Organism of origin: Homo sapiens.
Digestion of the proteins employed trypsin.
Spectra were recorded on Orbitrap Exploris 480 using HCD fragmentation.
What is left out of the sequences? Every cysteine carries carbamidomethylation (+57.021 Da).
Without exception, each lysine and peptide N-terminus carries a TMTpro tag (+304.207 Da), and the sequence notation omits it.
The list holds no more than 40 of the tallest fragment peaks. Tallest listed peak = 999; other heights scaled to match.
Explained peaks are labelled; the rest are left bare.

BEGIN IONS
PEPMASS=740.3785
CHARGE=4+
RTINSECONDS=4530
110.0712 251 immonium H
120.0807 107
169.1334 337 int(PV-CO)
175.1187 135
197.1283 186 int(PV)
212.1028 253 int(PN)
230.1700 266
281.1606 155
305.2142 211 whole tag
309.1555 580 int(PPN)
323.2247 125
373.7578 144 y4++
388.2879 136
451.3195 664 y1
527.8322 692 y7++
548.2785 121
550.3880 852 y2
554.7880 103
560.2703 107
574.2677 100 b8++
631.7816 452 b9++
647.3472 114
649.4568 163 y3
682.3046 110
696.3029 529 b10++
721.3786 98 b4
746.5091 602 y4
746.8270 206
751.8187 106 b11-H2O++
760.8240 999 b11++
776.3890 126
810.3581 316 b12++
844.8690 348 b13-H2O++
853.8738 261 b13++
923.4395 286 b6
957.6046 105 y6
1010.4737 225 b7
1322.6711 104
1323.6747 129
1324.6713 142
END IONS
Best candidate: SNSQSDSHDEEVSPTPPNPVVK, very high
Chemical formula: C113[13C]14H202N30[15N]4O46
Theoretical neutral mass: 2957.4864 Da
Mass error: -0.5 ppm
Matched intensity: 80%
Cleavages seen: 15 of 21
Protein: cAMP-dependent protein kinase type I-beta regulatory subunit (PRKAR1B, P31321)
Residues the ladder does not order: S1-Q4, S5-D6, P14-T15, P17-N18